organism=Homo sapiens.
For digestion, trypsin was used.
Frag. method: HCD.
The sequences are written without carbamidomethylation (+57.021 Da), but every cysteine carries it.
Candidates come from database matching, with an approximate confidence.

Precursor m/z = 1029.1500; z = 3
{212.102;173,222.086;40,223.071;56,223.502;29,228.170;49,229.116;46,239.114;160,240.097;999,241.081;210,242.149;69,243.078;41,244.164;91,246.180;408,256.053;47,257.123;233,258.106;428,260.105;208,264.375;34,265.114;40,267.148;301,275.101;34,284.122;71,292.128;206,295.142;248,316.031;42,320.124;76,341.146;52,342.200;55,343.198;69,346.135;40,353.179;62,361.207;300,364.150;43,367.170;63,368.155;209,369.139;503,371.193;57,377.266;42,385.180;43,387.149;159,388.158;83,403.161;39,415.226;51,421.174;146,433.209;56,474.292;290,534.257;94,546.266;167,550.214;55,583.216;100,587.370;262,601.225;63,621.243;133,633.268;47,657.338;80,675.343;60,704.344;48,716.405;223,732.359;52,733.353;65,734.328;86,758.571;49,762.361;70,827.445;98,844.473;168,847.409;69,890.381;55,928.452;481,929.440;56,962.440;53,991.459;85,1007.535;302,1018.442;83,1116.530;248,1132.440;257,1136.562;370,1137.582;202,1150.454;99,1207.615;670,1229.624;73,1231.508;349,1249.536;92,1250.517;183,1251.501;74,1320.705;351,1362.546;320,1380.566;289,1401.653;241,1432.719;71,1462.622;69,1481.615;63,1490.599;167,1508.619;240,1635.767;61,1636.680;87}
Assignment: EQEMTEMRDVMQQQLAEYQELLDVK with an M+1 precursor
P(correct): 90%
Competing matches: none
Chemical formula: C129H210N34O47S3; Matched intensity: 63%; Cleavages seen: 17 of 24; From protein: Lamin-B2 (LMNB2, Q03252); Position in protein: 357-381; Species: Homo sapiens; Neutral mass: 3084.428 Da (M+1 peak); Stretches of unproven order: E1-Q2, M4-D9, V24-K25
Annotated peaks:
mz,ion
228.17,y2-H2O
229.12,internal LD
240.10,b2-H2O
241.08,b2-NH3
242.15,internal QL
246.18,y2
257.12,internal QQ
258.11,b2
260.11,internal MQ
292.13,internal YQ
342.20,internal LLD
343.20,y3-H2O
353.18,internal QEL-H2O
361.21,y3
364.15,internal AEY
369.14,b3-H2O
371.19,internal QEL
385.18,internal QQQ
387.15,b3
474.29,y4
534.26,internal YQEL
550.21,internal EYQE
587.37,y5
601.23,b5-H2O
716.41,y6
827.45,y7-NH3
844.47,y7
1007.54,y8
1132.44,b9-H2O
1136.56,y9
1150.45,b9
1207.62,y10
1231.51,b10-H2O
1249.54,b10
1320.71,y11
1362.55,b11-H2O
1380.57,b11
1490.60,b12-H2O
1508.62,b12
1636.68,b13